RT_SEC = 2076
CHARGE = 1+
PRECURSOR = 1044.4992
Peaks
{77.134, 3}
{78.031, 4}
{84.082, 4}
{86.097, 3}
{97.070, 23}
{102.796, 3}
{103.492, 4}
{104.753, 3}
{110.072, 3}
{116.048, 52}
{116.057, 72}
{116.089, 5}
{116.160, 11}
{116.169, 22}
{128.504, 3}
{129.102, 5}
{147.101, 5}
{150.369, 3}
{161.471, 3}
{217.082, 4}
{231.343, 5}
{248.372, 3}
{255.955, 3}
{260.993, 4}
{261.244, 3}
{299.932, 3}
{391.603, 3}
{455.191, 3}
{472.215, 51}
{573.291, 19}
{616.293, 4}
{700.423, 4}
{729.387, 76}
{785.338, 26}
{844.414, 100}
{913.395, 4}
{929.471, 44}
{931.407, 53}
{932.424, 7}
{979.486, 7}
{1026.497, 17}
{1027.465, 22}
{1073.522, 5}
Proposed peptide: AEDRPSEQL - 0.98
Calculated mass: 1043.4884 Da; Precursor mass error: +3.4 ppm; Explained intensity: 46%; Backbone bonds with an ion: 5 of 8; Organism: Homo sapiens
Fragment matches: [(86.097, "imm L/I"), (217.082, "int. SE"), (455.191, "b4-NH3+"), (472.215, "b4+"), (573.291, "y5+"), (729.387, "y6+"), (785.338, "b7+"), (844.414, "y7+"), (913.395, "b8+"), (1026.497, "parent-H2O+"), (1027.465, "parent-NH3+")]

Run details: Sample: Homo sapiens. Experimental condition: strain: HMy2.C1R transfected with HLA-B*40:02; material: B lymphoblastoid cells; extract: HLA class I-bound peptides (W6/32 immunoaffinity, acid elution). No protease digestion was performed before the peptides were measured. Instrument: Q Exactive (fragmentation by HCD).